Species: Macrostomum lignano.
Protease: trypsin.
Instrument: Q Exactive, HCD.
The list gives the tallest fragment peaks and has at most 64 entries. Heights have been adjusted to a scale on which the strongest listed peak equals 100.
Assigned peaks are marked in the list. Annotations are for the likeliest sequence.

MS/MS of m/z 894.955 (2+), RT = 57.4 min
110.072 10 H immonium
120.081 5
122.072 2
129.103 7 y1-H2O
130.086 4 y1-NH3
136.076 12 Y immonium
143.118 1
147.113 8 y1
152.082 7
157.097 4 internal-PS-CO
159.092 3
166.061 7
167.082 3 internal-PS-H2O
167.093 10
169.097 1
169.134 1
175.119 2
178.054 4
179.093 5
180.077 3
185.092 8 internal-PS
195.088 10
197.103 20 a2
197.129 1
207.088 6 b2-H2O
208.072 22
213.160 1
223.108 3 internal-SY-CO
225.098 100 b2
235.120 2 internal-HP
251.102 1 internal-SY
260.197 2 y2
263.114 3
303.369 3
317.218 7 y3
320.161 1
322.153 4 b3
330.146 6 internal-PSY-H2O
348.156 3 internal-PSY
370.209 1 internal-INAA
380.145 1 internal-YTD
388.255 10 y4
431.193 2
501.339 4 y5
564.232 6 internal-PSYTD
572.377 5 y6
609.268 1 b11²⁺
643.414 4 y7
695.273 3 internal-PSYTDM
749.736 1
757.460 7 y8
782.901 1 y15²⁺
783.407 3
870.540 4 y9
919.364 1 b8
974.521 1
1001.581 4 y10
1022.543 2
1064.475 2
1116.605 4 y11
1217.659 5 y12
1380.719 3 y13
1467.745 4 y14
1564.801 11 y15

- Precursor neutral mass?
  Result 1787.895 Da; calc: (m/z − 1.00728) × 2.

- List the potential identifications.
  SHPSYTDMINAAIAGLK (99%)